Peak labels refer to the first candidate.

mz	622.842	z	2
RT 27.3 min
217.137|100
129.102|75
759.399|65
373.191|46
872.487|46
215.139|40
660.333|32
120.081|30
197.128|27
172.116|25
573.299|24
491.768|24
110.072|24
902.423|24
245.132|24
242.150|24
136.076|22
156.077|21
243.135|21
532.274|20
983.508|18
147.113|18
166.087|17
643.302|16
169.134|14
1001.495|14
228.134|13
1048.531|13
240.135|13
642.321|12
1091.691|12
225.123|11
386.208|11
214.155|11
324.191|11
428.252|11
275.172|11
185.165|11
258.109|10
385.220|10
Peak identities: 147.113: y1, 275.172: y2, 532.274: y4, 660.333: y5, 759.399: y6, 872.487: y7, 245.132: b2, 373.191: b3, 129.102: y1-H2O, 385.220: y3-H2O, 386.208: y3-NH3, 642.321: y5-H2O, 643.302: y5-NH3, 491.768: y8-H2O^2, 217.137: a2, 214.155: LQ-CO internal, 228.134: VQ internal, 242.150: LQ internal, 258.109: QE internal
Top hit: MLQIVQEQQK [0.99]
PTMs: none; Molecular formula: C53H93N15O17S; Monoisotopic mass: 1243.6595 Da; Matched intensity: 58%; Bond coverage: 7 of 9; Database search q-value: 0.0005; Precursor neutral mass: 1243.669 Da

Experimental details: Digestion enzyme: trypsin. Peptides were fragmented with HCD and the spectra were recorded on Q Exactive.